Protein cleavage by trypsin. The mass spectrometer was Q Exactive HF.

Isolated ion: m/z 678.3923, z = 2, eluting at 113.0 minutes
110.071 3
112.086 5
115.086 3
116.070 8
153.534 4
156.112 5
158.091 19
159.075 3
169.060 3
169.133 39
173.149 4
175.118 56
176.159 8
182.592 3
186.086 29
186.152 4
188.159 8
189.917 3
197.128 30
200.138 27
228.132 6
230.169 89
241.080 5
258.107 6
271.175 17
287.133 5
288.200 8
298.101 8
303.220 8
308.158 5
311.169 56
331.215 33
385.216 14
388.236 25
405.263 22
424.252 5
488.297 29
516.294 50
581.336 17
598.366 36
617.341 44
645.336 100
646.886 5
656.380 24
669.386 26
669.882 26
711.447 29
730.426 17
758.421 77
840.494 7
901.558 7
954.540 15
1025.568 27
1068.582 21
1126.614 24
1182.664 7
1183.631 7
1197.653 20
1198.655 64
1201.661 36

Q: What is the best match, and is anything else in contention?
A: [TMT6plex]-TGQEIPVNLR
Probability correct: 99%

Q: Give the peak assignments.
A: 645.34 (b4) | 230.17 (cleaved tag) | 758.42 (b5) | 311.17 (int PVN) | 175.12 (y1) | 516.29 (b3) | 617.34 (a4) | 169.13 (int PV-CO) | 598.37 (y5) | 331.22 (b1) | 197.13 (int PV) | 488.30 (a3) | 711.45 (y6) | 186.09 (int GQ) | 1025.57 (y9) | 200.14 (int NL-CO) | 669.88 (precursor-NH3²⁺) | 669.39 (precursor-H2O²⁺) | 388.24 (b2) | 1068.58 (b8) | 158.09 (y1-NH3) | 271.18 (y2-NH3) | 730.43 (a5) | 581.34 (y5-NH3) | 954.54 (b7) | 385.22 (y3-NH3) | 288.20 (y2) | 303.22 (a1) | 840.49 (y7) | 258.11 (int QE) | 228.13 (int NL) | 424.25 (int IPVN) | 112.09 (imm R-NH3)